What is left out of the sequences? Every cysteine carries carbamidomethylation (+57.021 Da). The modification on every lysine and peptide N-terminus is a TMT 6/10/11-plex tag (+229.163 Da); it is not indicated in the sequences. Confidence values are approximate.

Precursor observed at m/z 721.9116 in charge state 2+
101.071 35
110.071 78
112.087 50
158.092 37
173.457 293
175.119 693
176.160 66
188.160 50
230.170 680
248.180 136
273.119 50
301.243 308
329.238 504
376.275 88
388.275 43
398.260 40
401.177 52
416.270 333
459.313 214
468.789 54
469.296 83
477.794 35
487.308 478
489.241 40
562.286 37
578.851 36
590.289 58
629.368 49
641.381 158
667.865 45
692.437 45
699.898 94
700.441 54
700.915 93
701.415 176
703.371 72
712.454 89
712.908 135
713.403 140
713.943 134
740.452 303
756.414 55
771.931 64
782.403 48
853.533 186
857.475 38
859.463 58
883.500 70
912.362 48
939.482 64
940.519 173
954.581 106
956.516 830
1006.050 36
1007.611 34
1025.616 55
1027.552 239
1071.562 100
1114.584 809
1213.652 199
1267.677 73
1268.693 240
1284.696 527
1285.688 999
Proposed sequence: VSAPGVLTAQDR
Estimated confidence: near certain
Modified residues: only the fixed ones; Theoretical neutral mass: 1441.8092 Da; Precursor mass error: -0.4 ppm; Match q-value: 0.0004; Source protein: 182 kDa tankyrase-1-binding protein (TNKS1BP1, Q9C0C2); Location: 812-823; Residues whose order the peaks leave open: Q10-D11
Ions assigned:
101.071 35 immonium Q
110.071 78 ?
112.087 50 immonium R-NH3
158.092 37 y1-NH3
173.457 293 ?
175.119 693 y1
176.160 66 ?
188.160 50 ?
230.170 680 tag ion
248.180 136 ?
273.119 50 y2-NH3
301.243 308 a1
329.238 504 b1
376.275 88 ?
388.275 43 a2
398.260 40 b2-H2O
401.177 52 y3-NH3
416.270 333 b2
459.313 214 a3
468.789 54 ?
469.296 83 b3-H2O
477.794 35 ?
487.308 478 b3
489.241 40 y4
562.286 37 ?
578.851 36 ?
590.289 58 y5
629.368 49 ?
641.381 158 b5
667.865 45 ?
692.437 45 ?
699.898 94 ?
700.441 54 ?
700.915 93 ?
701.415 176 ?
703.371 72 y6
712.454 89 a6
712.908 135 precursor-H2O++
713.403 140 precursor-NH3++
713.943 134 ?
740.452 303 b6
756.414 55 ?
771.931 64 ?
782.403 48 ?
853.533 186 b7
857.475 38 ?
859.463 58 y8
883.500 70 ?
912.362 48 ?
939.482 64 y9-NH3
940.519 173 ?
954.581 106 b8
956.516 830 y9
1006.050 36 ?
1007.611 34 b9-H2O
1025.616 55 b9
1027.552 239 y10
1071.562 100 ?
1114.584 809 y11
1213.652 199 ?
1267.677 73 ?
1268.693 240 b11
1284.696 527 ?
1285.688 999 ?

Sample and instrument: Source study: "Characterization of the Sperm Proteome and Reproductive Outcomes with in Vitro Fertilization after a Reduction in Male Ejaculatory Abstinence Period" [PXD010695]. The sample comes from Homo sapiens. Sample conditions: material: sperm from semen; clinical group: normal. Peptides were produced with trypsin as the protease. Data were collected with HCD fragmentation on Orbitrap Fusion.